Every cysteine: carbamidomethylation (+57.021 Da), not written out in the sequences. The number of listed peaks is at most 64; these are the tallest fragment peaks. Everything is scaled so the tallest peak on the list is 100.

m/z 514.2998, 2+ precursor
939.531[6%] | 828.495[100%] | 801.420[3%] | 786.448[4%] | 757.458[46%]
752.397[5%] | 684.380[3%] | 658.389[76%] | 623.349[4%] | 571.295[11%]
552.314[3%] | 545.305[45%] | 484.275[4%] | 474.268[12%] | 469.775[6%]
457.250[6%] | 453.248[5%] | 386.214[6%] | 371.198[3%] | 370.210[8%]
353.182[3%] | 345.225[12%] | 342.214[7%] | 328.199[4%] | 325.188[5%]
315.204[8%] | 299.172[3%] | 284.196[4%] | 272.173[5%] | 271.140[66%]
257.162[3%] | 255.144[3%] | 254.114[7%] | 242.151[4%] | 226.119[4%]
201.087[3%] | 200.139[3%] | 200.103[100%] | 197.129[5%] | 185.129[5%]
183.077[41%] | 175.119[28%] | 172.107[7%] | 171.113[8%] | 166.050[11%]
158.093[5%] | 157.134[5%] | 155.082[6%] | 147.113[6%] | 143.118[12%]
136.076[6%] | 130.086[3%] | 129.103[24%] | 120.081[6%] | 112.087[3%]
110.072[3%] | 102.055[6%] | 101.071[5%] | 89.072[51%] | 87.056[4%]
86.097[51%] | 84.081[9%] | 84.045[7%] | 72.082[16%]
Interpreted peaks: 175.119 y1, 345.225 y3, 474.268 y4, 545.305 y5, 658.389 y6, 757.458 y7, 828.495 y8, 200.103 b2, 271.140 b3, 370.210 b4, 158.093 y1-NH3, 257.162 y2-NH3, 328.199 y3-NH3, 939.531 y9-NH3, 469.775 y9-H2O++, 183.077 b2-NH3, 254.114 b3-NH3, 353.182 b4-NH3, 172.107 a2, 342.214 a4, 143.118 internal-AV-CO, 157.134 internal-IA-CO, 171.113 internal-AV, 185.129 internal-IA, 201.087 internal-AE, 284.196 internal-AVI, 299.172 internal-QAV, 72.082 imm(V), 84.045 imm(E-H2O), 86.097 imm(L/I), 101.071 imm(Q), 102.055 imm(E), 112.087 imm(R-NH3)
Candidate peptides:
- AQAVIAEAVR - 0.99
Calculated monoisotopic mass: 1026.5822 Da
Precursor error: +2.8 ppm
Share of listed intensity explained: 76%
Backbone bonds with an ion: 7 of 9

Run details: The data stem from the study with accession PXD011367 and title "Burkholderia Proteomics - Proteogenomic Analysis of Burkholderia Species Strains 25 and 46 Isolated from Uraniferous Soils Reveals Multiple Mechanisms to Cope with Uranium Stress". The biological material was derived from Burkholderia sp. H5.7(2011). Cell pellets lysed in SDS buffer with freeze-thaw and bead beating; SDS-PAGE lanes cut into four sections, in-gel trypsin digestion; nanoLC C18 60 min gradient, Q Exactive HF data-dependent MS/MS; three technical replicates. The sample: strain: SRS-46; genome: SAMN08567954; material: cells; treatment: untreated (no uranium); dose: 0 µM uranium; time: 1 day; medium: 4 M medium with 0.04% yeast extract. Cleaved with trypsin.